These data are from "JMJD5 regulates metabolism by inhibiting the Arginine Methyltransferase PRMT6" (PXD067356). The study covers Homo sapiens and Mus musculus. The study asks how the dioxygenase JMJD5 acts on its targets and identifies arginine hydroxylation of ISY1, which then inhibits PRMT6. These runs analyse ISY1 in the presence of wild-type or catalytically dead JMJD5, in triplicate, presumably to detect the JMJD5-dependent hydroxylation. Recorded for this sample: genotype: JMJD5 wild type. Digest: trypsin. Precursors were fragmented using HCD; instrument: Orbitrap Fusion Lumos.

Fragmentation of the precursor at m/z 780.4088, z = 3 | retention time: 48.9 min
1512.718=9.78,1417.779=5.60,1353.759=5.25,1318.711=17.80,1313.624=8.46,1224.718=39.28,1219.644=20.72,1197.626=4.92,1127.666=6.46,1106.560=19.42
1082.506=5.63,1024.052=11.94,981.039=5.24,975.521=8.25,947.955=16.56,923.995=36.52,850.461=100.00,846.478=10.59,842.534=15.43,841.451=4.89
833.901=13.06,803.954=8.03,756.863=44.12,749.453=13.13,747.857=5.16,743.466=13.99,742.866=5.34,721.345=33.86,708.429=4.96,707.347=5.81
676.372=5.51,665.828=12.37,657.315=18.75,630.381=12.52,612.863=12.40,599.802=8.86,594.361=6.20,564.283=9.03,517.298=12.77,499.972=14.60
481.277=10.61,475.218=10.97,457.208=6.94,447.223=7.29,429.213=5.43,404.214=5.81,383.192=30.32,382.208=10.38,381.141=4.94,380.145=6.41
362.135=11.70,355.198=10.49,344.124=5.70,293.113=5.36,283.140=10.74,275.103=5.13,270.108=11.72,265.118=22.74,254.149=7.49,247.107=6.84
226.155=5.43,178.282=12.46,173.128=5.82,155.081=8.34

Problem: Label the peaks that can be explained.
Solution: 676.372 y6; 846.478 y8; 975.521 y9; 1106.560 y10; 1219.644 y11; 1318.711 y12; 1417.779 y13; 850.461 y16++; 923.995 y17++; 1024.052 y19++; 293.113 b2; 380.145 b3; 841.451 y16-H2O++; 275.103 b2-H2O; 362.135 b3-H2O; 475.218 b4-H2O; 265.118 a2; 283.140 internal PGQ; 382.208 internal PGQV; 481.277 internal PGQVV; 594.361 internal PGQVVI

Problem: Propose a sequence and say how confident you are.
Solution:
1) EYSLFPGQVVIMEGINTTGRK (0.99)
Likely also present: HGQRITFTGEADQAPGVEPGDIVLLLQEK, 4+, precursor 780.41. Ions: 404.214 y3; 517.298 y4; 630.381 y5; 743.466 y6; 842.534 y7; 1127.666 y10; 1224.718 y11; 1313.624 b12; 1353.759 y12; 1512.718 b14